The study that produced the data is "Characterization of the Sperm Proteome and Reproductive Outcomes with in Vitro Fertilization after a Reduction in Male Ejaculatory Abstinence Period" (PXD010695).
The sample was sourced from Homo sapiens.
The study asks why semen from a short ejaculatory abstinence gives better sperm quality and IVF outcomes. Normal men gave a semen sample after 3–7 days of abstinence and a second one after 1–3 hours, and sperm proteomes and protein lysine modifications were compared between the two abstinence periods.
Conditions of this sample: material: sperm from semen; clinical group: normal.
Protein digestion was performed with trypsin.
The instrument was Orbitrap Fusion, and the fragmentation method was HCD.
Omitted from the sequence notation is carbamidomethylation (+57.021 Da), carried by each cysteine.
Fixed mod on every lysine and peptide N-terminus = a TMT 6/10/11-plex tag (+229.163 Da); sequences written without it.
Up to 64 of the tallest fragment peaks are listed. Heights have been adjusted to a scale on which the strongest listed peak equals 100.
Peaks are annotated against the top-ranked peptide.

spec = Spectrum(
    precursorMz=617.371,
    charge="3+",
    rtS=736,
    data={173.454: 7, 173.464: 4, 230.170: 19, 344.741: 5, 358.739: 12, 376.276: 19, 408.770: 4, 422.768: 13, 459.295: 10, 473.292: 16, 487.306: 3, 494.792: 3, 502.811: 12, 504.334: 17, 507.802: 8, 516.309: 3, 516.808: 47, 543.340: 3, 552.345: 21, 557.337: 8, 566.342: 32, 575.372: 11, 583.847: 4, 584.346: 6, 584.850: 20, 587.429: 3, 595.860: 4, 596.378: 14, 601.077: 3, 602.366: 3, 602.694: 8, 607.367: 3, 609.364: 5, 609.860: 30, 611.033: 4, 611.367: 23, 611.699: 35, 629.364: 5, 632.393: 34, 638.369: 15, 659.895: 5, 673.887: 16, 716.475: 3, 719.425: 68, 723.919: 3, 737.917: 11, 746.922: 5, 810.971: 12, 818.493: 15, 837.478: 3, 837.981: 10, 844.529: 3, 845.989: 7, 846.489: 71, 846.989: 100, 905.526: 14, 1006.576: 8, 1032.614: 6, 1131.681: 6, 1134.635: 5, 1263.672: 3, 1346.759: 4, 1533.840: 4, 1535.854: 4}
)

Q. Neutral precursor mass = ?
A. M = (m/z − 1.00728) × 3 = 1849.091 Da.

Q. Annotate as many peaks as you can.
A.
* 376.276 = y1
* 504.334 = y2
* 575.372 = y3
* 632.393 = y4
* 719.425 = y5
* 818.493 = y6
* 905.526 = y7
* 1006.576 = y8
* 1134.635 = y9
* 1263.672 = y10
* 587.429 = b1
* 716.475 = b2
* 358.739 = b2++
* 844.529 = b3
* 422.768 = b3++
* 473.292 = b4++
* 1032.614 = b5
* 516.808 = b5++
* 1131.681 = b6
* 566.342 = b6++
* 609.860 = b7++
* 638.369 = b8++
* 1346.759 = b9
* 673.887 = b9++
* 737.917 = b10++
* 487.306 = y2-NH3
* 507.802 = b5-H2O++
* 557.337 = b6-H2O++
* 629.364 = b8-H2O++
* 611.367 = precursor-H2O+++
* 611.699 = precursor-NH3+++
* 230.170 = tag ion

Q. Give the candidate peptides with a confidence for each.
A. KEQTSVSGAQK (prob. 99%)